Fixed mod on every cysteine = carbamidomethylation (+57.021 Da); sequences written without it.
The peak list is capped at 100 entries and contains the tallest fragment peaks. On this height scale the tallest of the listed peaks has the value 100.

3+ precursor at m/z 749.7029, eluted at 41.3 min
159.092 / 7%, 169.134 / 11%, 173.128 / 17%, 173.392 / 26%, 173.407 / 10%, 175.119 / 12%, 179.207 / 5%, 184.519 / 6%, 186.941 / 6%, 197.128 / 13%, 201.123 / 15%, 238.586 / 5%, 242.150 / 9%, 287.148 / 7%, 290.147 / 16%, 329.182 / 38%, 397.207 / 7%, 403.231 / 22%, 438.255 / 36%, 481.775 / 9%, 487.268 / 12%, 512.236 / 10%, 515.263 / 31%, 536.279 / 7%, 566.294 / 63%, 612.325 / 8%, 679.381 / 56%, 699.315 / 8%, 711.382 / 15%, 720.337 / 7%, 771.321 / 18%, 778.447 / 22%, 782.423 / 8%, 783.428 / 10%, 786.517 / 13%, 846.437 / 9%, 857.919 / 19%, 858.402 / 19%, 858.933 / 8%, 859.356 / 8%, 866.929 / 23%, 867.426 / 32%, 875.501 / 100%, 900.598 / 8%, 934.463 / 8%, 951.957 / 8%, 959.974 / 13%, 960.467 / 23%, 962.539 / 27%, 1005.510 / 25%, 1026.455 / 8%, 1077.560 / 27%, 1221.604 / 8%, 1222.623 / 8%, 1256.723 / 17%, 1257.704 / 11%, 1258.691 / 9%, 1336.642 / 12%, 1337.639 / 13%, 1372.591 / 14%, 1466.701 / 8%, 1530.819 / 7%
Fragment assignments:
ion	m/z
y1+ +R	175.119
y2+ +D	290.147
y3+ +L	403.231
y4+ +Y	566.294
y5+ +L	679.381
y6+ +V	778.447
y7+ +P	875.501
y7++	438.255
y8+ +S	962.539
y8++	481.775
y9+ +D	1077.560
y11+ +GS	1221.604
y12+ +D	1336.642
y16++	866.929
y17++ +W	959.974
b2+ +SL	201.123
b3+ +Q	329.182
b4+ +W	515.263
b5+ +P	612.325
b6+ +V	711.382
b7+ +A	782.423
b13+	1372.591
y16-H2O++	857.919
y16-NH3++	858.402
a2+	173.128
a4+	487.268
int. PV-CO	169.134
int. PV	197.128
int. LQ	242.150
int. PVAE	397.207
int. PVAED	512.236
imm W	159.092
y16++ isotope	867.426
y17++ isotope	960.467
y12+ isotope	1337.639
Peptide: SLQWPVAEDGSDSPVLYLDR
Confidence: confident
Mods: none | Protein's organism: Ferrimicrobium acidiphilum | Precursor neutral mass: 2246.087 Da

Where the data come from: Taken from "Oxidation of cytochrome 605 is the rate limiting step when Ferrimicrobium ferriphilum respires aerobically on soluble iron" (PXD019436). The biological material was derived from Ferrimicrobium acidiphilum DSM 19497. Sample conditions: run type: fraction series; strain: DSM 19497; material: cells; fraction: basic reverse phase fraction 10. Digested with trypsin. Fragmentation: HCD; instrument: Orbitrap Fusion.